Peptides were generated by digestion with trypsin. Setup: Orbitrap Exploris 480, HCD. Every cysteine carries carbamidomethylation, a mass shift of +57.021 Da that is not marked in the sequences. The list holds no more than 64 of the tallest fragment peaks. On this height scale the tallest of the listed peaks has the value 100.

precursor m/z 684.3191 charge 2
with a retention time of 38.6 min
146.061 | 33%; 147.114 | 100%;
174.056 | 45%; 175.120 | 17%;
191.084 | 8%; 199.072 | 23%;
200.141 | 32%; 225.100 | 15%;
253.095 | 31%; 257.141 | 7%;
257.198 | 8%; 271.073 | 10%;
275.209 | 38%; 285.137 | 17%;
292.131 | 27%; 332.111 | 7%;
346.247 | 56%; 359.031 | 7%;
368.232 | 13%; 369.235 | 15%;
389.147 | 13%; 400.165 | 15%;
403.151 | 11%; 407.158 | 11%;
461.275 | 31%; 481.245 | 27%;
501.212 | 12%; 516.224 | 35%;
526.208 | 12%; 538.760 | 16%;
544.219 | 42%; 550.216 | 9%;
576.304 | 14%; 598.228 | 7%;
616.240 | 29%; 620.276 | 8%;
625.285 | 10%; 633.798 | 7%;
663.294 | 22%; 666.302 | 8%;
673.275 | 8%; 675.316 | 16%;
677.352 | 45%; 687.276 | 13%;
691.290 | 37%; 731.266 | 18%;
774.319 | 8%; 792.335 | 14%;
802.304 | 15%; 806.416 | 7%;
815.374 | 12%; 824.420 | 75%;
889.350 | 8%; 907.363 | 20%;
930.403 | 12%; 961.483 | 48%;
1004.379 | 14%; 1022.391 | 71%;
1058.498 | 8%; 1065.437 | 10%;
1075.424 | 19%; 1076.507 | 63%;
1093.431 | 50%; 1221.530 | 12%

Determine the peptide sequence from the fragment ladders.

The precursor at m/z 684.3191 with charge 2+ has a neutral mass of 1366.624 Da.

y ions in order from the C-terminus, measured from water plus a proton (19.018):
y1 147.114: +128.096 = K
y2 275.209: +128.095 = K
y3 346.247: +71.038 = A
y4 461.275: +115.028 = D
y5 576.304: +115.029 = D
y6 677.352: +101.048 = T
y7 824.420: +147.068 = F
y8 961.483: +137.063 = H
y9 1076.507: +115.024 = D
From: last y ion; to: whole peptide (MH+); difference: 291.12 = possibly Q + Y (order not shown)

Reading the b ions from the N-terminus, with a proton (1.007) as the start:
b2 292.131: +291.124 = possibly Q + Y (order not shown)
b3 407.158: +115.027 = D
b4 544.219: +137.061 = H
b5 691.290: +147.071 = F
b6 792.335: +101.045 = T
b7 907.363: +115.028 = D
b8 1022.391: +115.028 = D
b9 1093.431: +71.040 = A
b10 1221.530: +128.099 = K
Whole peptide (MH+, less water) minus the last b ion: 128.09 = K

Partial sequence: {291.124}DHFTDDAKK.

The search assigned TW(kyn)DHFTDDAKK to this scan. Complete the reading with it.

291.124 = TW(kyn) (calculated 291.122)
The whole peptide comes to 1366.615 Da, against 1366.624 measured.

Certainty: probable
Annotation: 147.114 (y1), 200.141 (int. AK), 225.100 (int. DH-CO), 253.095 (int. DH), 257.141 (int. HF-CO), 257.198 (y2-H2O), 275.209 (y2), 285.137 (int. HF), 292.131 (b2), 332.111 (int. TDD), 346.247 (y3), 389.147 (b3-H2O), 400.165 (int. DHF), 403.151 (int. TDDA), 407.158 (b3), 461.275 (y4), 481.245 (y8^2), 501.212 (int. DHFT), 516.224 (a4), 526.208 (b4-H2O), 538.760 (y9^2), 544.219 (b4), 576.304 (y5), 625.285 (y10-NH3^2), 633.798 (y10^2), 663.294 (a5), 673.275 (b5-H2O), 675.316 (precursor-H2O^2), 677.352 (y6), 691.290 (b5), 774.319 (b6-H2O), 792.335 (b6), 806.416 (y7-H2O), 824.420 (y7), 889.350 (b7-H2O), 907.363 (b7), 961.483 (y8), 1004.379 (b8-H2O), 1022.391 (b8), 1058.498 (y9-H2O), 1065.437 (a9), 1075.424 (b9-H2O), 1076.507 (y9), 1093.431 (b9), 1221.530 (b10)